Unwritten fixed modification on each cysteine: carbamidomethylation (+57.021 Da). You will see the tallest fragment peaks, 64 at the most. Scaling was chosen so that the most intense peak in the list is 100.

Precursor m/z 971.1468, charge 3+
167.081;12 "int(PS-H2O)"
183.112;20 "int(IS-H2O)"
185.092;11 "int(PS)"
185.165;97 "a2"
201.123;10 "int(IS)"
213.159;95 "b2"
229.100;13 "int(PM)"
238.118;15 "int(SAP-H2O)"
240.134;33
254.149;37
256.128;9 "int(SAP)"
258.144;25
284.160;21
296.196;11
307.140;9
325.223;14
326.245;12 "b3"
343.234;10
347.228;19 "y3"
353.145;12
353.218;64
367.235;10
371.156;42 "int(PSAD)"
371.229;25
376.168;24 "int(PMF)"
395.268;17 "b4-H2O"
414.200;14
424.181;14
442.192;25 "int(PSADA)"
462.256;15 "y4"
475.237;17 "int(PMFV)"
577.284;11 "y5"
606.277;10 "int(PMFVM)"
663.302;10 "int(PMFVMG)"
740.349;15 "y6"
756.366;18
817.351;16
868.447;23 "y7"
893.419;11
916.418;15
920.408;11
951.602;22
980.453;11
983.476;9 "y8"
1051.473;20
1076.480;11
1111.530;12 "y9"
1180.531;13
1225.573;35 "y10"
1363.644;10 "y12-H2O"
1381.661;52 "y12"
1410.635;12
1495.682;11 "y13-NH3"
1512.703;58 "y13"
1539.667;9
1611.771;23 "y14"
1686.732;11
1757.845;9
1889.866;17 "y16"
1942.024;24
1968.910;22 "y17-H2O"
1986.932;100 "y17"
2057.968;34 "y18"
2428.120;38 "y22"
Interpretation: VIISAPSADAPMFVMGVNQDKYDN[Deamidated]SLK (near certain)
Error: +1.5 ppm; Bond coverage: 17 of 26; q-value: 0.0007; Precursor neutral mass: 2910.419 Da

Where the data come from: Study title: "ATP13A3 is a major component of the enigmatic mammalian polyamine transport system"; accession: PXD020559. The origin of the sample is Cricetulus griseus. The study asks why mutant Chinese hamster ovary cells (CHO-MG) take up less polyamine and resist the polyamine synthesis inhibitor MGBG. Label-free membrane proteomics compared four biological replicates each of wild-type CHO and CHO-MG cells, alongside genome sequencing and knockdown or complementation of ATP13A3. Sample details: strain: CHO cells; material: cells; extract: membrane fraction. Proteins were subjected to digestion with trypsin. Which instrument? Q Exactive HF. The peak lists were processed by MaxQuant, which moves fragments of known charge to their 1+ m/z.